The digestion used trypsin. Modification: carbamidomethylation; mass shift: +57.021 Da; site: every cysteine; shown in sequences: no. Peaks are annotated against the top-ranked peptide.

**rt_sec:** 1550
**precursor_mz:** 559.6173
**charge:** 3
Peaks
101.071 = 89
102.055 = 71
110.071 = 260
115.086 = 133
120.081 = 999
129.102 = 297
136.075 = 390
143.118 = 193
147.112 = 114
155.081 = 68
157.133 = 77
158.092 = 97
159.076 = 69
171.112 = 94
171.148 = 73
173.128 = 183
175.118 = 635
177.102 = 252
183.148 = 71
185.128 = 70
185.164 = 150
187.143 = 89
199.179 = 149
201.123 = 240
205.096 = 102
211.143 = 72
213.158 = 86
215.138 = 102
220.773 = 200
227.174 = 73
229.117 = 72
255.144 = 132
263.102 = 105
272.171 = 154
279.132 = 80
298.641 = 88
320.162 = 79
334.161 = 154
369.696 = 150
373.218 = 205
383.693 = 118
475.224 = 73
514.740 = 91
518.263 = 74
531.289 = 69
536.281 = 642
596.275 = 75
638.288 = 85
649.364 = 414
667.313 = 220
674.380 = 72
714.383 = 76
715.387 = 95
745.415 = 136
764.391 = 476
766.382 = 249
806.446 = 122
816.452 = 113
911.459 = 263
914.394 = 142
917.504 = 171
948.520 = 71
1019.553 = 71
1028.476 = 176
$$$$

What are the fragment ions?
175.12 -> y1, 272.17 -> y2, 373.22 -> y3, 536.28 -> y4, 649.36 -> y5, 764.39 -> y6, 911.46 -> y7, 596.28 -> b5, 298.64 -> b5^2, 667.31 -> b6, 334.16 -> b6^2, 766.38 -> b7, 383.69 -> b7^2, 1028.48 -> b9, 514.74 -> b9^2, 158.09 -> y1-17, 255.14 -> y2-17, 143.12 -> internal AV-28, 171.11 -> internal AV, 201.12 -> internal DI-28, 229.12 -> internal DI, 263.10 -> internal FD, 110.07 -> imm(H), 120.08 -> imm(F), 136.08 -> imm(Y)

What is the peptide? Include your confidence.
KTHNDAVFDIYTPR
ID confidence: firm, 99%